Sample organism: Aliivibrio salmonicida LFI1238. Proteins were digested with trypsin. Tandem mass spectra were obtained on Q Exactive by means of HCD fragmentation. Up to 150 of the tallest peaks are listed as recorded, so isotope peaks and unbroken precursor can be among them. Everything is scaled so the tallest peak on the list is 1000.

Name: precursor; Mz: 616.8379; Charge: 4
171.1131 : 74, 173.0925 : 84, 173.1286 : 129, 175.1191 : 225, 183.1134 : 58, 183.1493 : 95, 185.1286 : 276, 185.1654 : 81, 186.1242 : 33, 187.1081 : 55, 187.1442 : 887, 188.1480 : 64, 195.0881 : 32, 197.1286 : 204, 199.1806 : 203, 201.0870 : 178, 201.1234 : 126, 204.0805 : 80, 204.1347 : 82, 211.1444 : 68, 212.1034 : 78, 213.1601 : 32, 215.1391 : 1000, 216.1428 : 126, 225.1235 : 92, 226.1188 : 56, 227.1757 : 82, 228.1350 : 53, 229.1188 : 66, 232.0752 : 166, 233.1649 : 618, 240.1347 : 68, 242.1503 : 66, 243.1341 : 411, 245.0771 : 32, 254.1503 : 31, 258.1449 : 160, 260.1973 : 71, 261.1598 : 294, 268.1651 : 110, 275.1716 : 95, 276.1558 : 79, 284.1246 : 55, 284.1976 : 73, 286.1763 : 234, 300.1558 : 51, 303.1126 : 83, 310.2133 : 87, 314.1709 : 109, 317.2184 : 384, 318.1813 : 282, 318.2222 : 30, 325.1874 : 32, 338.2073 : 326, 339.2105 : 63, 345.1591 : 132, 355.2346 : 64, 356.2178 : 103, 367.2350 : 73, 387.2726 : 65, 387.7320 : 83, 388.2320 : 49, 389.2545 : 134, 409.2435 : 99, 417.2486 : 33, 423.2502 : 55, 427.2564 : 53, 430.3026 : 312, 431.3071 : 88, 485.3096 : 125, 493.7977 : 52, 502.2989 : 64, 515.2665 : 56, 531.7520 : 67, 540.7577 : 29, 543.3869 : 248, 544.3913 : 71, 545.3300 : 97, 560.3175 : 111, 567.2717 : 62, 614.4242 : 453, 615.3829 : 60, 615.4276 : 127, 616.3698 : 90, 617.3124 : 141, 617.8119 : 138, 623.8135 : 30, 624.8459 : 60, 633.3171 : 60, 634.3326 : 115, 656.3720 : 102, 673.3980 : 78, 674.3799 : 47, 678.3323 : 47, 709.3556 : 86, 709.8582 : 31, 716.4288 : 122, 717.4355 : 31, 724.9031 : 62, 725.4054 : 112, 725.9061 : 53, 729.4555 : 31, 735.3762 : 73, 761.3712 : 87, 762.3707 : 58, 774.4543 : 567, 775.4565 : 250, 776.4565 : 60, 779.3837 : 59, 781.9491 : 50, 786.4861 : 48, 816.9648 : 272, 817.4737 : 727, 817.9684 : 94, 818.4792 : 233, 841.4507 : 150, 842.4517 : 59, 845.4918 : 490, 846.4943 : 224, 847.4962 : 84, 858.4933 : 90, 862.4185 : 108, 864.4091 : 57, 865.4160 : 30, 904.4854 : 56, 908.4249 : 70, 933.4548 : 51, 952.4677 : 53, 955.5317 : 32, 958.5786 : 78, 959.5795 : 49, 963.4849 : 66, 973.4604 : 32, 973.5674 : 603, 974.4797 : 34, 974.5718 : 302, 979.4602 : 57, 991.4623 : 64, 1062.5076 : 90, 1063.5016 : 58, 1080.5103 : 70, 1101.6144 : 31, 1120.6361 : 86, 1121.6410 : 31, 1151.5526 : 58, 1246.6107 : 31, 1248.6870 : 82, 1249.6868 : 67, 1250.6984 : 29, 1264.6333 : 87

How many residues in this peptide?
25 residues in total.

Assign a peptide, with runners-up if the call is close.
EIIAETGAGQHGVATALAC(+57.02)ALLGLK
Assignment confidence: very strong

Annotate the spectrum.
a2 (215.14); a2 13C (216.14); b2-H2O (225.12); int. GVA (228.14); b2 (243.13); y2 (260.20); int. TAL-H2O (268.17); int. LLG (284.20); int. TAL (286.18); int. AC(+57.02)A (303.11); int. IAE (314.17); y3 (317.22); y3 13C (318.22); b3-H2O (338.21); b3-H2O 13C (339.21); int. LAC(+57.02) (345.16); int. ALLG (355.23); b3 (356.22); y7 2+ (387.73); y7 2+ 13C (388.23); b4-H2O (409.24); y8 2+ (423.25); b4 (427.26); y4 (430.30); y4 13C (431.31); y5 (543.39); y5 13C (544.39); y6 (614.42); y6 13C (615.43); b13-NH3 2+ (623.81); b15-H2O 2+ (709.36); b15-H2O 2+ 13C (709.86); y7 (774.45); y7 13C (775.46); y7 13C2 (776.46); y8 (845.49); y8 13C (846.49); y8 13C2 (847.50); b10-H2O (952.47); y9 (958.58); y9 13C (959.58); b13-NH3 (1246.61)